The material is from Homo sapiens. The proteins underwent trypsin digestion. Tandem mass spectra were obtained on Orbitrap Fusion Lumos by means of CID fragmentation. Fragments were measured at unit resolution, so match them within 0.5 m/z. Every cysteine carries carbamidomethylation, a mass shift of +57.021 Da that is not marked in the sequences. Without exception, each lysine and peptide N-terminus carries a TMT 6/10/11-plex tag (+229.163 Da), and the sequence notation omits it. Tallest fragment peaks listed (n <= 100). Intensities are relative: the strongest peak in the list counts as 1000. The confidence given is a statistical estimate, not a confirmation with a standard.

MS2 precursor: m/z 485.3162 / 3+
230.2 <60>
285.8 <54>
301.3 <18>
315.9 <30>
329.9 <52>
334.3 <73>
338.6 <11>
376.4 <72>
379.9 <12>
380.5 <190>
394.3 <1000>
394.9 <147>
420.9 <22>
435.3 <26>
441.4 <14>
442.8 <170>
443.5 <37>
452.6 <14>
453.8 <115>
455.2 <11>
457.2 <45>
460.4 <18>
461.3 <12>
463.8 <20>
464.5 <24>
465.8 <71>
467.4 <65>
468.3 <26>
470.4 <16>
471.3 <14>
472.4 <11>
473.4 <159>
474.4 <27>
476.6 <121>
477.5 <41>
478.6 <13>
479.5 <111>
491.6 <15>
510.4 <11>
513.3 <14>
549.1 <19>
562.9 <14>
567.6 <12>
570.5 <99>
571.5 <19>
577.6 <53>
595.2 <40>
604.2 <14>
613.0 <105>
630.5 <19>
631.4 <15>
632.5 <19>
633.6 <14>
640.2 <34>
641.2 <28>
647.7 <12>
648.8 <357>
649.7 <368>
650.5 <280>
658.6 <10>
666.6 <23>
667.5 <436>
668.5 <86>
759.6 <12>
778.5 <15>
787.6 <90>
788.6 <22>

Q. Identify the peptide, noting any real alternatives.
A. AKEPPPK, almost certain

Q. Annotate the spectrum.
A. y3++ at 285.8; b2++ at 329.9; y4++ at 334.3; y1 at 376.4; b3++ at 394.3; b4++ at 442.8; y2 at 473.4; y2 M+1 at 474.4; prec-H2O+++ at 479.5; y3 at 570.5; y3 M+1 at 571.5; y6++ at 577.6; y4 at 667.5; y4 M+1 at 668.5; b3 at 787.6; b3 M+1 at 788.6

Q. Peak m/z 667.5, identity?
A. It is y4 at m/z 667.5: the last 4 residues (PPPK), charge 1+.